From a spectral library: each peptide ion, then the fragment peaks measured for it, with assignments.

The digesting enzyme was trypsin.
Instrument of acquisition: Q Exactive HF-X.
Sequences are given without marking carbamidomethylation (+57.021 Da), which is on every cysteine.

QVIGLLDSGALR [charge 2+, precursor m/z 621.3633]
[101.071, 126] a1
[110.071, 200]
[120.080, 1000]
[129.065, 99]
[129.102, 239]
[129.138, 230]
[136.075, 201]
[143.117, 132]
[147.112, 121]
[157.133, 257]
[158.092, 88] y1-NH3
[159.092, 107]
[171.112, 149]
[175.118, 410] y1
[182.128, 380]
[183.112, 369]
[185.128, 292]
[185.164, 265]
[197.128, 175]
[200.138, 630] a2
[201.123, 113]
[207.113, 109]
[209.926, 118]
[209.951, 109]
[210.123, 305] b2-H2O
[213.159, 144]
[228.133, 380] b2
[233.164, 218]
[242.222, 88]
[249.122, 87]
[261.159, 182]
[270.217, 114]
[324.193, 153] b3-NH3
[328.186, 224]
[344.195, 418]
[362.207, 111]
[381.214, 238] b4-NH3
[383.301, 93]
[466.339, 259]
[484.350, 196]
[503.293, 482] y5
[546.263, 134]
[548.353, 117]
[575.398, 122]
[577.378, 105]
[593.411, 532]
[603.402, 164]
[612.361, 166] parent-H2O(2+)
[617.294, 165]
[618.317, 381] y6
[676.339, 244]
[678.380, 145]
[731.400, 483] y7
[803.377, 289]
[813.395, 96]
[814.395, 144]
[844.483, 148] y8
[884.436, 107]
[885.430, 114]
[901.508, 708] y9
[916.458, 87]
[1007.547, 87]
[1014.589, 651] y10
[1031.487, 152]
Posterior probability: 99%